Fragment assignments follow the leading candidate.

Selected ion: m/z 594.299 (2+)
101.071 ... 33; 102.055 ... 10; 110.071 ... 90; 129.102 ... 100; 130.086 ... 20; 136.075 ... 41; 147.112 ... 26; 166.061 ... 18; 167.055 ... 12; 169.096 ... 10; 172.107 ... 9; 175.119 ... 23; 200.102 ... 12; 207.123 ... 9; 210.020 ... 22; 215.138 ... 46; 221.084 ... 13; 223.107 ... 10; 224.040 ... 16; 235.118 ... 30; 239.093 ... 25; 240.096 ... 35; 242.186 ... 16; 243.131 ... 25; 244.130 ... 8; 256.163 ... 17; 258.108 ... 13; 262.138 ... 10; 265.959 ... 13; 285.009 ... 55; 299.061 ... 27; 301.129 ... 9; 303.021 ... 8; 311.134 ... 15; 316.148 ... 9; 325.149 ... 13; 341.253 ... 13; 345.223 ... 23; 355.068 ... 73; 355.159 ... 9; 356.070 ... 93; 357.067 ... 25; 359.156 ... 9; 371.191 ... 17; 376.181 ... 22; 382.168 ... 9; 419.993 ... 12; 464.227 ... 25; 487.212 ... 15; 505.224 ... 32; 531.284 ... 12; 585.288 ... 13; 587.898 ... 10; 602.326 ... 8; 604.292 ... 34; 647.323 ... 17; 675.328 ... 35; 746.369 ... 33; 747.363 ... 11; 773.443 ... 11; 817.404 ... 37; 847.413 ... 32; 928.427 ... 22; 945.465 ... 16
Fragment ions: {"101.07": "Imm-Q", "102.06": "Imm-E", "129.10": "y1-H2O", "130.09": "y1-NH3", "147.11": "y1", "215.14": "a2", "243.13": "b2", "244.13": "y2-H2O", "262.14": "y2", "359.16": "y3-NH3", "371.19": "b3", "376.18": "y3", "464.23": "y9-H2O++", "487.21": "y4-H2O", "505.22": "y4", "585.29": "parent-H2O++", "604.29": "y5", "675.33": "y6", "746.37": "y7", "817.40": "y8", "928.43": "y9-NH3", "945.47": "y9"}
Top hit: IEQAAAVENDK (99%)
Elemental formula: C49H82N14O20 | Cleavages seen: 9 of 10 | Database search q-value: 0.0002

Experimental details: The peptides result from digestion with trypsin. MS/MS acquired on Q Exactive HF.